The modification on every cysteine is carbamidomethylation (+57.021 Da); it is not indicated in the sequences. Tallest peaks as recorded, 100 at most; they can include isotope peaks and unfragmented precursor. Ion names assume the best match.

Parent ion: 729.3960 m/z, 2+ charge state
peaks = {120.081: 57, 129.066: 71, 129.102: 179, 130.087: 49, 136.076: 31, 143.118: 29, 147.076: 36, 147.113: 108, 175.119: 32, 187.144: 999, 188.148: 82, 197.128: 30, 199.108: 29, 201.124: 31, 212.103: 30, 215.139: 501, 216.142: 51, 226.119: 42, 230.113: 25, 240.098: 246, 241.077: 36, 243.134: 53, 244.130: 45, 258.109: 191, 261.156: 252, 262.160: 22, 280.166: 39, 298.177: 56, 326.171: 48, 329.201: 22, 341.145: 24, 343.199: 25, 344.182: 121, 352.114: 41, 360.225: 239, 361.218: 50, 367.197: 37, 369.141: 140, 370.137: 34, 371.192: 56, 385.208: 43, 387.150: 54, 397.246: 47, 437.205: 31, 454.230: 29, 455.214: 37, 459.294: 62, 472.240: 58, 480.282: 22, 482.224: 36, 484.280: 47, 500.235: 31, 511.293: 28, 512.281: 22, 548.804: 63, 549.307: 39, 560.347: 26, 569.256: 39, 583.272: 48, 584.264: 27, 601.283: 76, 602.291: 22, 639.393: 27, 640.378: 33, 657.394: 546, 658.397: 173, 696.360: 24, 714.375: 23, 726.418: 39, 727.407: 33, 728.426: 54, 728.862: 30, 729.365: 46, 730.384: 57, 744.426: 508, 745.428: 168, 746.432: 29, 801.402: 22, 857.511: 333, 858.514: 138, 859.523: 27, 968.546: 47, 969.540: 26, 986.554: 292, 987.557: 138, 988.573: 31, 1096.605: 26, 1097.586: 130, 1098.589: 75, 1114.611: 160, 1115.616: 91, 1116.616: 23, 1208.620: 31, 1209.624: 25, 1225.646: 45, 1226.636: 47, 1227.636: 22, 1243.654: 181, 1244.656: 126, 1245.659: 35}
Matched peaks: 147.113 y1, 261.156 y2, 360.225 y3, 459.294 y4, 560.347 y5, 657.394 y6, 329.201 y6++, 744.426 y7, 857.511 y8, 986.554 y9, 1114.611 y10, 1243.654 y11, 215.139 b2, 344.182 b3, 472.240 b4, 601.283 b5, 714.375 b6, 801.402 b7, 129.102 y1-H2O, 130.087 y1-NH3, 244.130 y2-NH3, 343.199 y3-NH3, 726.418 y7-H2O, 968.546 y9-H2O, 1096.605 y10-H2O, 1097.586 y10-NH3, 548.804 y10-H2O++, 1225.646 y11-H2O, 1226.636 y11-NH3, 197.128 b2-H2O, 326.171 b3-H2O, 454.230 b4-H2O, 455.214 b4-NH3, 583.272 b5-H2O, 696.360 b6-H2O, 187.144 a2, 199.108 int. PT, 201.124 int. LS, 230.113 int. EQ-CO, 240.098 int. EQ-H2O, 243.134 int. LE, 258.109 int. EQ, 280.166 int. LSP-H2O, 298.177 int. LSP, 369.141 int. EQE-H2O, 371.192 int. LEQ, 385.208 int. SPTV, 387.150 int. EQE, 397.246 int. PTVV, 500.235 int. LEQE, 188.148 a2 13C, 216.142 b2 13C, 262.160 y2 13C, 549.307 y10-H2O++ 13C, 602.291 b5 13C, 658.397 y6 13C, 745.428 y7 13C, 746.432 y7 13C2, 858.514 y8 13C, 859.523 y8 13C2, 987.557 y9 13C, 1098.589 y10-NH3 13C, 1115.616 y10 13C, 1116.616 y10 13C2, 1227.636 y11-NH3 13C, 1244.656 y11 13C, 1245.659 y11 13C2
Candidate sequences: {"TLEQELSPTVVNK": "very high, 99%"}
Calculated mass: 1456.7773 Da | Matched intensity: 87% | Cleavages seen: 11 of 12 | From protein: Serpin peptidase inhibitor, clade D (heparin cofactor), member 1 (serpind1, A0A8C4F9N2) | Location: 373-385 | Species: Dicentrarchus labrax

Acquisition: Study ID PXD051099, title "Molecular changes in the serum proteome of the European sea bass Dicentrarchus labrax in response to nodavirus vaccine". This sample is of Dicentrarchus labrax origin. Proteins were digested with trypsin. What were the spectra measured on? Orbitrap Exploris 480.